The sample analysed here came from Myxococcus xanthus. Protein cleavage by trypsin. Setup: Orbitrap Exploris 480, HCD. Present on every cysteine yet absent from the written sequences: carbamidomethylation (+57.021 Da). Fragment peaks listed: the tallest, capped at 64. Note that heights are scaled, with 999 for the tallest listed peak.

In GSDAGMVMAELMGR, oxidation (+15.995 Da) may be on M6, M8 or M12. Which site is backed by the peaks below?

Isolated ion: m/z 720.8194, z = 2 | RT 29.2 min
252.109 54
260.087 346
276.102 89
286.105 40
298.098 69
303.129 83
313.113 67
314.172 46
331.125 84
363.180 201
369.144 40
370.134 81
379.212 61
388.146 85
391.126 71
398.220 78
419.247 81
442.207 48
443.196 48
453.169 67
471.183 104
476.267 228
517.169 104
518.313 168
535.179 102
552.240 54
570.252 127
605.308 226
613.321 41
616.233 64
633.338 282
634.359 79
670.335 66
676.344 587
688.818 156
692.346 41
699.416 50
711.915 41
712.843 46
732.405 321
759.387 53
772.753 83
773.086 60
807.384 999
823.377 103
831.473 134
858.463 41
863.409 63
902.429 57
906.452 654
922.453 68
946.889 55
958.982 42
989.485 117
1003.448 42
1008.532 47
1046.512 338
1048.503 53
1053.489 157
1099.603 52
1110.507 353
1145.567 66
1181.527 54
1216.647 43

ion(s): b6 at 535.179, y7 at 807.384 and y8 at 906.452 | fits: M6 | does not fit: M8. A fit to y6 at 676.344, y7 at 807.384 and y8 at 906.452 is obtained with M6 and not with M12. The modified residue is M6: GSDAGM[+15.9949]VMAELMGR.

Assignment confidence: secure
Ion assignments:
| m/z | ion |
|---|---|
| 260.087 | b3 |
| 276.102 | int. AGM[+15.9949] |
| 303.129 | a4 |
| 313.113 | b4-18 |
| 314.172 | int. AEL |
| 331.125 | b4 |
| 363.180 | y3 |
| 370.134 | b5-18 |
| 388.146 | b5 |
| 391.126 | int. DAGM[+15.9949] |
| 471.183 | b6-64 |
| 476.267 | y4 |
| 517.169 | b6-18 |
| 535.179 | b6 |
| 570.252 | b7-64 |
| 605.308 | y5 |
| 616.233 | b7-18 |
| 676.344 | y6 |
| 688.818 | p-64(2+) |
| 807.384 | y7 |
| 906.452 | y8 |
| 989.485 | y9-64 |
| 1046.512 | y10-64 |
| 1053.489 | y9 |
| 1110.507 | y10 |